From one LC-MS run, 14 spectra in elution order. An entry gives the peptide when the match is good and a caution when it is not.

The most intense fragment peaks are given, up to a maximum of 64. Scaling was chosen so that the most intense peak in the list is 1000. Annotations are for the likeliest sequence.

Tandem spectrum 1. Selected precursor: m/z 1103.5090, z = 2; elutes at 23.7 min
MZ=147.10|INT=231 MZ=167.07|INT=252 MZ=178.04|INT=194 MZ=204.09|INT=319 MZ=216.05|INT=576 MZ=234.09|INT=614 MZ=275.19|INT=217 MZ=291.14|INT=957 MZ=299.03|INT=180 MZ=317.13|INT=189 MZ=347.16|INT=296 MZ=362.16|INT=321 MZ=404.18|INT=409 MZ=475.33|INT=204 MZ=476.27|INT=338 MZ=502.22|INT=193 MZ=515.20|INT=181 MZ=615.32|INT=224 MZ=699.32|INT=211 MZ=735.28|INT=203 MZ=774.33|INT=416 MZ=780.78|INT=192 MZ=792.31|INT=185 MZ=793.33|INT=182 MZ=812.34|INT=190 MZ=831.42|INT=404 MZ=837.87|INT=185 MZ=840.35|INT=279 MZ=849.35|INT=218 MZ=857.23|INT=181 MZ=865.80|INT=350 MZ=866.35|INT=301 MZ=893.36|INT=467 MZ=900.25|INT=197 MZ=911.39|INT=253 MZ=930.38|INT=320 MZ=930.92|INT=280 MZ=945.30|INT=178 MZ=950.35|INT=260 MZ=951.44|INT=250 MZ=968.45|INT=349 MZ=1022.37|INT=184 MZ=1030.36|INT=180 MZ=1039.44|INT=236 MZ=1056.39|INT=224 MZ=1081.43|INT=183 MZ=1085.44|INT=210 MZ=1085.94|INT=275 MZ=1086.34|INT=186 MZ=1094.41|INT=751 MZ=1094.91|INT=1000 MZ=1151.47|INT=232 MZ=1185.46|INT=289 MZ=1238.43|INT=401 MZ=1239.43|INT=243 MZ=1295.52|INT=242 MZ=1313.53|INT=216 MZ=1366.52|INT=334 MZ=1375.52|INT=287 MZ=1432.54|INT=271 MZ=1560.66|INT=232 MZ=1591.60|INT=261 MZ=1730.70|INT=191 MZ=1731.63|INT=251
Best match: unknown

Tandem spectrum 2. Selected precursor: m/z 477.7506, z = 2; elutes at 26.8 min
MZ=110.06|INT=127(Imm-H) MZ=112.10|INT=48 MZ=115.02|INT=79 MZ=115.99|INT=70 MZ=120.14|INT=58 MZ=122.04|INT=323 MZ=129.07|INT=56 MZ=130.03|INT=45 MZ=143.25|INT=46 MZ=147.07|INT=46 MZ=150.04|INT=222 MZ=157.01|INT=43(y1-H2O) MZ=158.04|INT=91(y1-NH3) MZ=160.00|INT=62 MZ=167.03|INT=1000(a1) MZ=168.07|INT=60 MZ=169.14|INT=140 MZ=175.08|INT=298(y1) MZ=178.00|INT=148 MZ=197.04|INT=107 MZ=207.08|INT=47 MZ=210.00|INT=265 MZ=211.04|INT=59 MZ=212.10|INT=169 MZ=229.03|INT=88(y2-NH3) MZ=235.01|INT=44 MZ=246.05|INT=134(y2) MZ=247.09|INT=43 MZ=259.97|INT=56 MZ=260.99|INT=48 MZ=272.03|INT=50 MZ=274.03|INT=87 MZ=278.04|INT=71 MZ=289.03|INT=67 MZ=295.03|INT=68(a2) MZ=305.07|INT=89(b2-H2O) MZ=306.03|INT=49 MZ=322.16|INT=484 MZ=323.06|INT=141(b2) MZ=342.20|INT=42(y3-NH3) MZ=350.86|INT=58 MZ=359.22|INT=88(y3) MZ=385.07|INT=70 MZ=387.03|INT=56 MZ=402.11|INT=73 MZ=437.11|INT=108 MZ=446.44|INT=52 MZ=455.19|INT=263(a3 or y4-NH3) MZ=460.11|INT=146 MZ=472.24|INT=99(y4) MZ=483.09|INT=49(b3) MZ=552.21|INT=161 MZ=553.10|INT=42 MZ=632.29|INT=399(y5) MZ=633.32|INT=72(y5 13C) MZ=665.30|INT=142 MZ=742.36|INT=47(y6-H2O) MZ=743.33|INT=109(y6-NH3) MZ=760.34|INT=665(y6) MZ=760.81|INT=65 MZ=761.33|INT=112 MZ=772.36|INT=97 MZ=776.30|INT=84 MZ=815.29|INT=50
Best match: (cam)-HQC(cam)LLAR
Est. probability: 45%
Alternatives: H(cam)QC(cam)LLAR [40%]
The doubt is over which residue is modified.

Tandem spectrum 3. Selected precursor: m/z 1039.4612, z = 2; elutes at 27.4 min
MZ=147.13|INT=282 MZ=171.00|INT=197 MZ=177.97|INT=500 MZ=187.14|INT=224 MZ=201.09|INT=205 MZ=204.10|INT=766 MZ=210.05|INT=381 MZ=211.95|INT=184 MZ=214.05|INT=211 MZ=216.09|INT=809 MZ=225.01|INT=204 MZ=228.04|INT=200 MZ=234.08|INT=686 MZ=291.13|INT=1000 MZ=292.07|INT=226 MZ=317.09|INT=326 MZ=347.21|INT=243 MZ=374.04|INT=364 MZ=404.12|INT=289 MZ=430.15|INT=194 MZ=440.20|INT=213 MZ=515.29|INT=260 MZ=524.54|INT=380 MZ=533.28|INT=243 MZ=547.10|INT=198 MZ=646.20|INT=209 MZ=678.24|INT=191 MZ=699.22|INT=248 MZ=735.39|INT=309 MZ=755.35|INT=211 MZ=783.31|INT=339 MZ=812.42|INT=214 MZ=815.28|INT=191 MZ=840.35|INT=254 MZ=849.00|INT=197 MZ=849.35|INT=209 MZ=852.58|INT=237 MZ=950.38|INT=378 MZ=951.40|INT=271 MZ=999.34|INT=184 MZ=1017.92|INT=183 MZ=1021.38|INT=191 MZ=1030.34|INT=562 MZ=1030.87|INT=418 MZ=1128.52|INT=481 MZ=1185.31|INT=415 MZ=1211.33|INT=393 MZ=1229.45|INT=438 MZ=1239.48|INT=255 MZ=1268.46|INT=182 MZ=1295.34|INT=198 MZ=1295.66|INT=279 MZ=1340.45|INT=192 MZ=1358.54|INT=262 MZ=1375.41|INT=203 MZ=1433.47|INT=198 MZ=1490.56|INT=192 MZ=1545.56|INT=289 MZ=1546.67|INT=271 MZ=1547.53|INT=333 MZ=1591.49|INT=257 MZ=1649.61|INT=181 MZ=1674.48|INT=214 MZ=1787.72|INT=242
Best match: unidentified

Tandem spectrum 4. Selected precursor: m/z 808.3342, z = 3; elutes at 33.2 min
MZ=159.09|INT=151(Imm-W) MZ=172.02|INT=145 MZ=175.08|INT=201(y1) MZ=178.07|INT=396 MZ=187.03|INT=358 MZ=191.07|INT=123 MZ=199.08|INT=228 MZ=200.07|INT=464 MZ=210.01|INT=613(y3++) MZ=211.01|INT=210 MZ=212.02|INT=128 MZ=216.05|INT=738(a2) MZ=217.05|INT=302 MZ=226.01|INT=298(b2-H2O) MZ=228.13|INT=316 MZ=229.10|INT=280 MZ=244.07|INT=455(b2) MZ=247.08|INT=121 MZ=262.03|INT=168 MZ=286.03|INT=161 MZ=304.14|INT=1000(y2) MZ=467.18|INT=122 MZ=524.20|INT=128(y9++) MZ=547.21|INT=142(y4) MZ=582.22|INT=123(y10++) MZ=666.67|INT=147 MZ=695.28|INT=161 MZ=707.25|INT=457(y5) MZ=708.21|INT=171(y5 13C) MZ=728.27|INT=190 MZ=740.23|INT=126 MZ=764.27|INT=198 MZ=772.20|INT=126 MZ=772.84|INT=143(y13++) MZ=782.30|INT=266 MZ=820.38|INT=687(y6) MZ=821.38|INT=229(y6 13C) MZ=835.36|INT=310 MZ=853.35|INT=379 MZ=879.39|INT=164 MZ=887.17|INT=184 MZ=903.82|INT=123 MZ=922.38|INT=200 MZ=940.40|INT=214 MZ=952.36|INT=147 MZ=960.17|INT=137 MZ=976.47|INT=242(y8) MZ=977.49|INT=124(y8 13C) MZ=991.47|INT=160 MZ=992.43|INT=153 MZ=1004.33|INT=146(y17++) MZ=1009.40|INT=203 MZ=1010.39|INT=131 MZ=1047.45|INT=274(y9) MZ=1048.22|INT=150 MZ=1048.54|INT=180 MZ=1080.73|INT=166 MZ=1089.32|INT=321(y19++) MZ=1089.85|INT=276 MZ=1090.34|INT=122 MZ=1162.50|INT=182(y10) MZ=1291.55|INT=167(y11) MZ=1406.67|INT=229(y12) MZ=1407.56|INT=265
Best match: GWGNSDC(cam)THDEDAGVIC(cam)KDER picked at isotope +2
Est. probability: 98%

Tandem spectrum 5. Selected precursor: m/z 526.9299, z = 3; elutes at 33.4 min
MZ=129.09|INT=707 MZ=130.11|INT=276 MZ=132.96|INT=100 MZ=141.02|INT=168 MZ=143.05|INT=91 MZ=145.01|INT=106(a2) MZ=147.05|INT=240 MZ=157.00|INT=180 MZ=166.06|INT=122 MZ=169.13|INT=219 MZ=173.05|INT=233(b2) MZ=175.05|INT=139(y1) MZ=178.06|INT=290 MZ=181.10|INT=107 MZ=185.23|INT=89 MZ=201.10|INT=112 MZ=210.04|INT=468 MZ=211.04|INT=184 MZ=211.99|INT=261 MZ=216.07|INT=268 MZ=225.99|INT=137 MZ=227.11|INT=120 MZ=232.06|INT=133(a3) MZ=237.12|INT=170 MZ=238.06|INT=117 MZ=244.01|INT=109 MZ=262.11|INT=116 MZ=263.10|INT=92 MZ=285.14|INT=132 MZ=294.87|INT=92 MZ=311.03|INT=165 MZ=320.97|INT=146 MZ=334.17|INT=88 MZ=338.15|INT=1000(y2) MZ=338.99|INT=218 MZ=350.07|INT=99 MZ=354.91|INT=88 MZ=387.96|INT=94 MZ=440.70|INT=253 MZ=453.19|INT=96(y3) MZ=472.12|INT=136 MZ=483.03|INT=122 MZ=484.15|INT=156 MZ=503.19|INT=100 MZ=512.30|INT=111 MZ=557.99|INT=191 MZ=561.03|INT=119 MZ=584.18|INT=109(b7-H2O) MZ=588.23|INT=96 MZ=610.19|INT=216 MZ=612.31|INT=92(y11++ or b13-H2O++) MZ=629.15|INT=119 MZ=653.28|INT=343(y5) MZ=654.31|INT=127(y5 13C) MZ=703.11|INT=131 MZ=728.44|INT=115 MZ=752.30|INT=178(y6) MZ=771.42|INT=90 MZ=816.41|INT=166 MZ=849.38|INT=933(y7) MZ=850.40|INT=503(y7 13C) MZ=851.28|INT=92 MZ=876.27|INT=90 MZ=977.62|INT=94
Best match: GDSPASSKPVSIN(deam)YR
Est. probability: 99%
Precursor mass error: -0.4 ppm

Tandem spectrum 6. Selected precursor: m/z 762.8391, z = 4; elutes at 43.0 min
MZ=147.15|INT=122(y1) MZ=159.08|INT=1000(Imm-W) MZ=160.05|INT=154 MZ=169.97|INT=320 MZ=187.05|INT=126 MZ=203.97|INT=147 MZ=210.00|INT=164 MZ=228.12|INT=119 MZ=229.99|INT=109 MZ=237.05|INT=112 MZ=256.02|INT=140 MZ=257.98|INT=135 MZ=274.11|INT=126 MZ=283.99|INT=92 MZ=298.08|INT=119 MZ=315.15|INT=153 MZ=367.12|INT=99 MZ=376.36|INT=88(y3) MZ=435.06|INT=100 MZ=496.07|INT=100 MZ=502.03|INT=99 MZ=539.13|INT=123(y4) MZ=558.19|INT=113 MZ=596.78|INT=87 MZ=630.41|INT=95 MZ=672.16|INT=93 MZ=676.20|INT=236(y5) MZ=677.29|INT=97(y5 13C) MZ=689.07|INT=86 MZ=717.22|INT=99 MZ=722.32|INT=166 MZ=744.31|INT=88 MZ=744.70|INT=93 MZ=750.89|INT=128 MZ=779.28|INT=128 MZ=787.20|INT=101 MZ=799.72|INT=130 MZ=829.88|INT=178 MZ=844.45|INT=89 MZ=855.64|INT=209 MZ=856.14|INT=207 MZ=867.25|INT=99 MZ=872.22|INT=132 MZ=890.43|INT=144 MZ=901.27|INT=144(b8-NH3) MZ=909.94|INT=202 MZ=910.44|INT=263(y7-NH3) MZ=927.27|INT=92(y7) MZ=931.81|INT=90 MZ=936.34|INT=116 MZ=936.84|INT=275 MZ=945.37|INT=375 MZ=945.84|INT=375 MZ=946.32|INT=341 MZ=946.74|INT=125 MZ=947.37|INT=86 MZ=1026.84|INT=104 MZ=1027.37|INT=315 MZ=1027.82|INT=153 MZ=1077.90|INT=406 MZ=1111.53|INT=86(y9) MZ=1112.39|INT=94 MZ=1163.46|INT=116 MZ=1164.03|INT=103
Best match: NSWQEGDTYTC(cam)VVMHEALHNHYTQK
Est. probability: 60%

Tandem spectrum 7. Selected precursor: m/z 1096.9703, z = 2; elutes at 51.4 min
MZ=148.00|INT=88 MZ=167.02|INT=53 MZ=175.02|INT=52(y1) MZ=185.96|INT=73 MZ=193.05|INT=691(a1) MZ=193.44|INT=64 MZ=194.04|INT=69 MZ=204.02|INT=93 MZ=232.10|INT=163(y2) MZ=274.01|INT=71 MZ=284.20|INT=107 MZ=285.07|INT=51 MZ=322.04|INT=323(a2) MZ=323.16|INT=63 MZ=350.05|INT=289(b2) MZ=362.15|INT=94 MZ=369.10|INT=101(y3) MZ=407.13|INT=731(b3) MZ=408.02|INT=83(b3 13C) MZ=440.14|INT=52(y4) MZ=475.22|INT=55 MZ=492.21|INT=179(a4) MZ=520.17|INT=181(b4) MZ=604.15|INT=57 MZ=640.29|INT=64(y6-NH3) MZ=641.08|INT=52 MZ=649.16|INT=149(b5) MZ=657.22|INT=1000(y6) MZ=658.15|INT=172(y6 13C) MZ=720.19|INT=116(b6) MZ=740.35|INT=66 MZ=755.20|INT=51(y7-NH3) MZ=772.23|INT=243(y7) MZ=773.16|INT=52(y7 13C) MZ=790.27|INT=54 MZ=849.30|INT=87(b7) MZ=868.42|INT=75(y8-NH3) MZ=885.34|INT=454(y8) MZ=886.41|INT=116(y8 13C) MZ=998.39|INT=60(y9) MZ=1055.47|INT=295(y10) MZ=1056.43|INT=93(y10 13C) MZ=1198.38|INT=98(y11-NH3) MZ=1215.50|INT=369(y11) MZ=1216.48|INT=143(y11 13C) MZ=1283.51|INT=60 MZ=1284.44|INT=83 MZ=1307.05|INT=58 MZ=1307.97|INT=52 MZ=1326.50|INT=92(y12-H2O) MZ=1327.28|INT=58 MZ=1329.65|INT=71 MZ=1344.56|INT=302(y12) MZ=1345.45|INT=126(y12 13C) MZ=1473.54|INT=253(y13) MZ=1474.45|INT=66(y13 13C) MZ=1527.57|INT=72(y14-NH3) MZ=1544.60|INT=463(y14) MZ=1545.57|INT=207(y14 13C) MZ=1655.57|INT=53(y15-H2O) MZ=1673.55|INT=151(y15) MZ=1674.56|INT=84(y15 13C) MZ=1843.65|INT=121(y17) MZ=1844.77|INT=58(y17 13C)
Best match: (cam)-YEGLEAEEC(cam)GILDGC(cam)AHGR
Est. probability: 70%

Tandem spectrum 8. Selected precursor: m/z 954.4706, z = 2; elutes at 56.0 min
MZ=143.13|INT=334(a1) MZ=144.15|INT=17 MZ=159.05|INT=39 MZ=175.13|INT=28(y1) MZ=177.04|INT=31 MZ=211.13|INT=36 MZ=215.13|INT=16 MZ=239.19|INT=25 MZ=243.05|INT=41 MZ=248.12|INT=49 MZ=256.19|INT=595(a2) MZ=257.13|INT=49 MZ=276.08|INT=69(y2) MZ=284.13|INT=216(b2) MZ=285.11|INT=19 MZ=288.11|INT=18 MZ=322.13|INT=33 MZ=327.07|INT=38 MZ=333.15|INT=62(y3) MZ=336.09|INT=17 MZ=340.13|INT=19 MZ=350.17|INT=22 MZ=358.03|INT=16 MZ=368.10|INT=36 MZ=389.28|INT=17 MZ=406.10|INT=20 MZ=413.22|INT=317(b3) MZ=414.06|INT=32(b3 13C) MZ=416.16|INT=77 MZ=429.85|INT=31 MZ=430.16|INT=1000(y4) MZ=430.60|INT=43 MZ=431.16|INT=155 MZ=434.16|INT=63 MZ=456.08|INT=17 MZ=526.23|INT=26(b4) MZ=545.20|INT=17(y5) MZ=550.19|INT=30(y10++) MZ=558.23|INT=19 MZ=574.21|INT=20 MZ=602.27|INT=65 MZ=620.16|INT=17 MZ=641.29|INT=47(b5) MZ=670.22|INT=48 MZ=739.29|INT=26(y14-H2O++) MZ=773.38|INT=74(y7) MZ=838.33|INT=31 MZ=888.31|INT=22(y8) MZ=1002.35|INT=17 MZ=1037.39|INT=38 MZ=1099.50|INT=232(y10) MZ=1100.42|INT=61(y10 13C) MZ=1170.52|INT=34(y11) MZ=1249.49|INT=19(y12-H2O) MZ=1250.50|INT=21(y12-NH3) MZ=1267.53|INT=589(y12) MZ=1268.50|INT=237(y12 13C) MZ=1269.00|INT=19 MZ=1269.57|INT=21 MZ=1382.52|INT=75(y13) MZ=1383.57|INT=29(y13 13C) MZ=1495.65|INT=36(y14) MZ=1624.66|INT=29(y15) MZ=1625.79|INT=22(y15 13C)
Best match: (cam)-LLELDPAPNDEVDPGTR
Est. probability: 70%

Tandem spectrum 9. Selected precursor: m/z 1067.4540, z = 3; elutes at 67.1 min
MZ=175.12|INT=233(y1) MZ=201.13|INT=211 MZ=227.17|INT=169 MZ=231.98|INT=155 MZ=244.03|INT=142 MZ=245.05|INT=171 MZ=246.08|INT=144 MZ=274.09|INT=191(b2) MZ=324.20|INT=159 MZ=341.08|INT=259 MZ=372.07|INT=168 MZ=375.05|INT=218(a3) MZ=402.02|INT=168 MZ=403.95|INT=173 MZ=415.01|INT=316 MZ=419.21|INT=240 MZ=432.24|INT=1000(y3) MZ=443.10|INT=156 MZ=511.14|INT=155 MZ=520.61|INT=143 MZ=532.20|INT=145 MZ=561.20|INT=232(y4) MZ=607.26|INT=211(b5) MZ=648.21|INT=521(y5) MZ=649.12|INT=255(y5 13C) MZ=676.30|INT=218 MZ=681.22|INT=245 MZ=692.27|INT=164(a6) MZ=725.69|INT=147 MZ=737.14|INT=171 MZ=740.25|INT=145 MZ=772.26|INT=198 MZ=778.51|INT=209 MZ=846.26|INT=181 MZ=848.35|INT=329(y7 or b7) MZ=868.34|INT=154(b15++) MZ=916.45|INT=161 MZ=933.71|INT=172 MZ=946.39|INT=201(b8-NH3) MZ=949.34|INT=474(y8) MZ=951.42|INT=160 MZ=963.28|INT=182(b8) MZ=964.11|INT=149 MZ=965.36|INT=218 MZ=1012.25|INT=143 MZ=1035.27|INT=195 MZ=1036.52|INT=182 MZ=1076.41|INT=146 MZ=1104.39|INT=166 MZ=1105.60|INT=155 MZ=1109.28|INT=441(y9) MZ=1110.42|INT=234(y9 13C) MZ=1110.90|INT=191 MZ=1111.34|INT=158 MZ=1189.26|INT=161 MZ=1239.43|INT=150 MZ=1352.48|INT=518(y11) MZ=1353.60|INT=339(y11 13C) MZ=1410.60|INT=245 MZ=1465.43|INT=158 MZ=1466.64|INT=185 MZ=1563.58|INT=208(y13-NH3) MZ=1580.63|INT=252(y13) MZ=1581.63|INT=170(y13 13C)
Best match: C(cam)LEGFLQDPEGNC(cam)VDINEC(cam)TSLSEPC(cam)R picked at isotope +1
Est. probability: 98%

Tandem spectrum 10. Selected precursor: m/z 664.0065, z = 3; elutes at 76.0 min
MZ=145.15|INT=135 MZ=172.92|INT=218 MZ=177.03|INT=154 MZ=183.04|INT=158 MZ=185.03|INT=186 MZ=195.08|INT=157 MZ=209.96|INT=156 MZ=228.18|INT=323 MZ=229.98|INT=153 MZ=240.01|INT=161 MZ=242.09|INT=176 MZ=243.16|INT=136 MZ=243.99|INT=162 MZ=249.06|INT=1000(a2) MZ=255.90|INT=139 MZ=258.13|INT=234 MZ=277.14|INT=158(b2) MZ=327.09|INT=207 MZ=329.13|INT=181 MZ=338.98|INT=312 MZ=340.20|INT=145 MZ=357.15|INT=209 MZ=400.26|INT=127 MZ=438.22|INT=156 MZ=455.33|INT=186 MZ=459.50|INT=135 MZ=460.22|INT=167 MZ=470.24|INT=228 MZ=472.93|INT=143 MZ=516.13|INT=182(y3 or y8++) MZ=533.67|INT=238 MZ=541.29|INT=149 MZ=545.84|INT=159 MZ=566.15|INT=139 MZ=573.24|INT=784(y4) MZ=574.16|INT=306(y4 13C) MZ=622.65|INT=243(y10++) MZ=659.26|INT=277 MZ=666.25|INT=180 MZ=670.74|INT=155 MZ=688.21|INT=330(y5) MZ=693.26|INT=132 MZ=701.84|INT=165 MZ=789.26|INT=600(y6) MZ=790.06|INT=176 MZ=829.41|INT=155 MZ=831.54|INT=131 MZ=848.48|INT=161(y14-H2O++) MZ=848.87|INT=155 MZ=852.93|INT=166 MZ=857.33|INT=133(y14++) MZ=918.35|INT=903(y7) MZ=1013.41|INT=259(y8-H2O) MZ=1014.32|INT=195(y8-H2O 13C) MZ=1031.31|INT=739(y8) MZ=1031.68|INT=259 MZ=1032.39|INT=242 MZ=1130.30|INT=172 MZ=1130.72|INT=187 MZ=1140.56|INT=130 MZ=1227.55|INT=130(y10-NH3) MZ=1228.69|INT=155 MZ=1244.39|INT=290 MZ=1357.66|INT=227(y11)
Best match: YLQEVINVLETDGH(cam)FR
Est. probability: 70%

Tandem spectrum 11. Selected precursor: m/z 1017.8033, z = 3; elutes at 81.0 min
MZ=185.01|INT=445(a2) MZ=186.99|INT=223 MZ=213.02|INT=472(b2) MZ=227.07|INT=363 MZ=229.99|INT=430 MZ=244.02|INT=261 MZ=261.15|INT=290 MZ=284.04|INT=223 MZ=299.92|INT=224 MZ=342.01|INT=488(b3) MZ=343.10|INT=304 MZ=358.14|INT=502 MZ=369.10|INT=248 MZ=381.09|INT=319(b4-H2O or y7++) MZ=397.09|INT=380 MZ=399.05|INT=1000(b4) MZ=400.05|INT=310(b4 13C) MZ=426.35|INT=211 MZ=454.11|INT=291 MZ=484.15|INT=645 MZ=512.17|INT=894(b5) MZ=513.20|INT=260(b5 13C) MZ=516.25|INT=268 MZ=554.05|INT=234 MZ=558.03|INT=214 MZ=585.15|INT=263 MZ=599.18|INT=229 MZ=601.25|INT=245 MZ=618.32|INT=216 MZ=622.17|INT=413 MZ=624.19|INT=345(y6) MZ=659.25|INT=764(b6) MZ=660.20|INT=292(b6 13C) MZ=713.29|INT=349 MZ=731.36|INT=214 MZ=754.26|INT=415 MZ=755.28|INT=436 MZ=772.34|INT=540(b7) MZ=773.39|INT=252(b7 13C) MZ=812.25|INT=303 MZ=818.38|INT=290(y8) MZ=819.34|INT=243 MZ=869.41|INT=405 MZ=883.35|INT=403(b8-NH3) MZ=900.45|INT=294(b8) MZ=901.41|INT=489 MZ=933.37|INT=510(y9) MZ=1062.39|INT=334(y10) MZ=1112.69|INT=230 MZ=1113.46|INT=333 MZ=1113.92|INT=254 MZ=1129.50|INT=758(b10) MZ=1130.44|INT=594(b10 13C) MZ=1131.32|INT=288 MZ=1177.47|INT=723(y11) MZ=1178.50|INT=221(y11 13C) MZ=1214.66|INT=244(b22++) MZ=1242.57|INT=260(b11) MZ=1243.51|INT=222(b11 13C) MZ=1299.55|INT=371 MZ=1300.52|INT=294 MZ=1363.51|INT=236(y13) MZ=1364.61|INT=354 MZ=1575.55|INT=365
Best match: DPEGLFLQDNIVAEFSVDEN(deam)GHM(ox)SATAK
Est. probability: 85%
Precursor mass error: +2.1 ppm

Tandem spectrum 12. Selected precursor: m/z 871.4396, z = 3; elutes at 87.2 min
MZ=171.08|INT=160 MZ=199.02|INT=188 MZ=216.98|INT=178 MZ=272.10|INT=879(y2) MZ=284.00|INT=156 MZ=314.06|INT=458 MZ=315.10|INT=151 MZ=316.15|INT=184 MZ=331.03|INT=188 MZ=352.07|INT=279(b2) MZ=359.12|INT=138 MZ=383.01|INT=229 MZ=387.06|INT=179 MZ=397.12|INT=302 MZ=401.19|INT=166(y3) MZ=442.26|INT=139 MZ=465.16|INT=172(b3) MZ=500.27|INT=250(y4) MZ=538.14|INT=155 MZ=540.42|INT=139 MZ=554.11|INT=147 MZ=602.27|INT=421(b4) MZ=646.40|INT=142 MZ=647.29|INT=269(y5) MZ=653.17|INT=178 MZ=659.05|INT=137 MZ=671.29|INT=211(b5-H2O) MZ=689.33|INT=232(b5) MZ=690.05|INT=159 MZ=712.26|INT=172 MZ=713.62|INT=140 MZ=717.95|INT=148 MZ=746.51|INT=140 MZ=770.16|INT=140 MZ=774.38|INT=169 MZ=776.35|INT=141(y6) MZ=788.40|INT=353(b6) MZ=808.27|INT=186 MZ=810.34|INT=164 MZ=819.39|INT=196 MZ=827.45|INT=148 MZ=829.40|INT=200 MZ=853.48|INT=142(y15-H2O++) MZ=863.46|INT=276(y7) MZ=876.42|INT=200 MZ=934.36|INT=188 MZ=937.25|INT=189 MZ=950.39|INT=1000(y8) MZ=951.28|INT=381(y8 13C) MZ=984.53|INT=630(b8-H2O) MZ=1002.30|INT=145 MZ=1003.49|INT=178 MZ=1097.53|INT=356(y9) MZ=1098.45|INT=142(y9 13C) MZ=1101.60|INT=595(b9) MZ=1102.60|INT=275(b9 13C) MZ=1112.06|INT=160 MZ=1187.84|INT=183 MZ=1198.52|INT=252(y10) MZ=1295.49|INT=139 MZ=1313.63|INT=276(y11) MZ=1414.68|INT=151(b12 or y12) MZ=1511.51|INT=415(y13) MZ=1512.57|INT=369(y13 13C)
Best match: (cam)-FFLHSVTLVPTDTFSSEFVEPR
Est. probability: 70%

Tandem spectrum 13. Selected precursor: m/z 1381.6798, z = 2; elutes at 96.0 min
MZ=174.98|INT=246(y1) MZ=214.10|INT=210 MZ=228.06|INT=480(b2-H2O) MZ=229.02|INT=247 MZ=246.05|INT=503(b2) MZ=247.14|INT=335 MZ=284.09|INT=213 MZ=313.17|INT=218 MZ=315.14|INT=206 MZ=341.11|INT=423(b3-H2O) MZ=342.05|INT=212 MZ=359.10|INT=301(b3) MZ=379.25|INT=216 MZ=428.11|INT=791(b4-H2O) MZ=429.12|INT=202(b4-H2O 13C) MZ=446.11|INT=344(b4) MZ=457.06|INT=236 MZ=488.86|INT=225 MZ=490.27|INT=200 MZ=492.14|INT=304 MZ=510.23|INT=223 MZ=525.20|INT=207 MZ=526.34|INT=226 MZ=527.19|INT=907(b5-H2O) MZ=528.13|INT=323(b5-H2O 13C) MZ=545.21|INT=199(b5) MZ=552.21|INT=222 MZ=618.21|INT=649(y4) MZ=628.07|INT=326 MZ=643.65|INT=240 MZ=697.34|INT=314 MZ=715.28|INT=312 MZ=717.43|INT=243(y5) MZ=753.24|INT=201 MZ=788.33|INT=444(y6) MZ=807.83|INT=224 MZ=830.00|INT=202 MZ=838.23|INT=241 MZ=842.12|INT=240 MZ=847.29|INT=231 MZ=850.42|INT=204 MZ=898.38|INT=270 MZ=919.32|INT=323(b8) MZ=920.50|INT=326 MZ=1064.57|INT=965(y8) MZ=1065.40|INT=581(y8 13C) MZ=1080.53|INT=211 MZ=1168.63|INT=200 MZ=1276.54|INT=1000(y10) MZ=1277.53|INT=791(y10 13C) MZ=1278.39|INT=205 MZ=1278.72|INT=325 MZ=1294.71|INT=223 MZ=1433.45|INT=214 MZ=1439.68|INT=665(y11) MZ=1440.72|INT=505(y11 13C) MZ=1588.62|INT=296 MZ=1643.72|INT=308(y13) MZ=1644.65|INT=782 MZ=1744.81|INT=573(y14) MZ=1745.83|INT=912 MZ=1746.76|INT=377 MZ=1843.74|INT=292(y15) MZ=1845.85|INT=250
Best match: (cam)-STLSVTC(cam)LVTGFYPDYIAVEWQR
Est. probability: 75%

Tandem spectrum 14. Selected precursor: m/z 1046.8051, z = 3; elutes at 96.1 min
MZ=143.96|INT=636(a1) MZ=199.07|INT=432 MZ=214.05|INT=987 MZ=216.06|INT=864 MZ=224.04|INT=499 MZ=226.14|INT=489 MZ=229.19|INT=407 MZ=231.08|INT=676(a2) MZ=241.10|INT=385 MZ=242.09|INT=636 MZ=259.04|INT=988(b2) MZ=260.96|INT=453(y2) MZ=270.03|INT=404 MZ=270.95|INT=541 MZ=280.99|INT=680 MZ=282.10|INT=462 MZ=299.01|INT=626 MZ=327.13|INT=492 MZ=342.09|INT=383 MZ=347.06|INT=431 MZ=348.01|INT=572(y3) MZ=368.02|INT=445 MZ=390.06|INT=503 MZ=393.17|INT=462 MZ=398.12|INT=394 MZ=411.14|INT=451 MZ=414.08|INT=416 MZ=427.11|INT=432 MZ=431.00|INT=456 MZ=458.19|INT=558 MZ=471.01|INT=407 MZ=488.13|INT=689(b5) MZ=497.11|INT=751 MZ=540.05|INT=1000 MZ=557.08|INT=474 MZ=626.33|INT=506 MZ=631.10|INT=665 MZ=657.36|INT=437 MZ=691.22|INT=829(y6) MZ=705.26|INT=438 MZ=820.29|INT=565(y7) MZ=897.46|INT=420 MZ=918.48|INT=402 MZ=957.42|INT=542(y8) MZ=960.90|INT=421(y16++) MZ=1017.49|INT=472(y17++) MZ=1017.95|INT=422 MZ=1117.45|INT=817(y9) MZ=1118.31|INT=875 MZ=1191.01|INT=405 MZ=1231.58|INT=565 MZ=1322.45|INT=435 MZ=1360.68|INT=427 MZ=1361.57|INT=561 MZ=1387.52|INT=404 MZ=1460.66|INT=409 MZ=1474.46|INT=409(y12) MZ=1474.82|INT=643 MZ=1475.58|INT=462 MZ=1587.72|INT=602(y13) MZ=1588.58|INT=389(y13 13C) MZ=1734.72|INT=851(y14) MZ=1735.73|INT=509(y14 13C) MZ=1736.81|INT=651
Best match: (cam)-NSGDGC(cam)LESQLSVFLDEIC(cam)HETELSNK
Est. probability: 55%
Alternatives: NSGD(cam)GC(cam)LESQLSVFLDEIC(cam)HETELSNK [10%]
The doubt is over which residue is modified.

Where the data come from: Digestion protease: trypsin. Fragmentation by HCD. Expect fragment mass errors of up to 0.5 m/z.